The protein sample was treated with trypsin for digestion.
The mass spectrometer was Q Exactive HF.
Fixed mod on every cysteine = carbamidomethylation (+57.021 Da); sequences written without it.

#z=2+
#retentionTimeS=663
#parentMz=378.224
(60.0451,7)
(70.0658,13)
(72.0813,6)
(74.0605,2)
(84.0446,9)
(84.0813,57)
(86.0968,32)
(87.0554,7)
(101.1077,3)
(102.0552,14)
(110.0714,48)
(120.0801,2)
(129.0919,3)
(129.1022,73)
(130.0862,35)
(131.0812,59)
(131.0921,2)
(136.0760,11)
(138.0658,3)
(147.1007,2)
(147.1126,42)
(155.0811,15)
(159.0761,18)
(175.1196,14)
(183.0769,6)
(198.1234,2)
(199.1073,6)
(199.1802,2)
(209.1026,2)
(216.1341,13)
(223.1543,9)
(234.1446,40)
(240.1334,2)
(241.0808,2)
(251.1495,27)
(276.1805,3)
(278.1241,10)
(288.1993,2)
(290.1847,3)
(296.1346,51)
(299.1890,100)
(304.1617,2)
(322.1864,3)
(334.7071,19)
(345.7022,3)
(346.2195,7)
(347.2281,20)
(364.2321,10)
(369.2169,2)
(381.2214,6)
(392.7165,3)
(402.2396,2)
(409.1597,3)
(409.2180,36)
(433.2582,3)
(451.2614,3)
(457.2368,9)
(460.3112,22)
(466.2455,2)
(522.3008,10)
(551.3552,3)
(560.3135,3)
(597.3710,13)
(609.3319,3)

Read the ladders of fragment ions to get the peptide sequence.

Precursor m/z 378.224, charge 2+, neutral mass 754.433 Da.

Start at 19.018 (water plus a proton) and follow the y series from the C-terminus:
y1 147.1126: +128.0948 = K
y2 234.1446: +87.0320 = S
y3 347.2281: +113.0835 = L/I
y4 460.3112: +113.0831 = L/I
y5 597.3710: +137.0598 = H
From the last y ion to the whole peptide (MH+): 158.07 = a gap that could be A + S, or G + T

b series from the N-terminal end, starting value H+ (1.007):
b2 159.0761: +158.0688 = a gap that could be A + S, or G + T
b3 296.1346: +137.0585 = H
b4 409.2180: +113.0834 = L/I
b5 522.3008: +113.0828 = L/I
b6 609.3319: +87.0311 = S
Delta mass, final b ion to full peptide (MH+ minus water): 128.10 = K

That gives {158.0688}HLLSK; these steps do not settle the rest. Read L as L or I.

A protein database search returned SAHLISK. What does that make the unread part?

158.0688 = SA (calculated 158.069)
Calculated mass 754.434 Da; observed 754.433 Da.

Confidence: near certain, 99%
Peaks accounted for: y(1) (147.11) | y(2) (234.14) | y(3) (347.23) | y(4) (460.31) | y(5) (597.37) | y(5)++ (299.19) | y(6)++ (334.71) | b(2) (159.08) | b(3) (296.13) | b(4) (409.22) | b(5) (522.30) | b(6) (609.33) | y(1)-H2O (129.10) | y(1)-NH3 (130.09) | y(2)-H2O (216.13) | y(5)-H2O++ (290.18) | b(3)-H2O (278.12) | a(1) (60.05) | a(2) (131.08) | a(4) (381.22) | prec-H2O++ (369.22) | AH internal (209.10) | HL-CO internal (223.15) | HL internal (251.15) | AHL internal (322.19) | HLI internal (364.23) | immonium K-NH3 (84.08) | immonium L/I (86.10) | immonium K (101.11) | immonium H (110.07)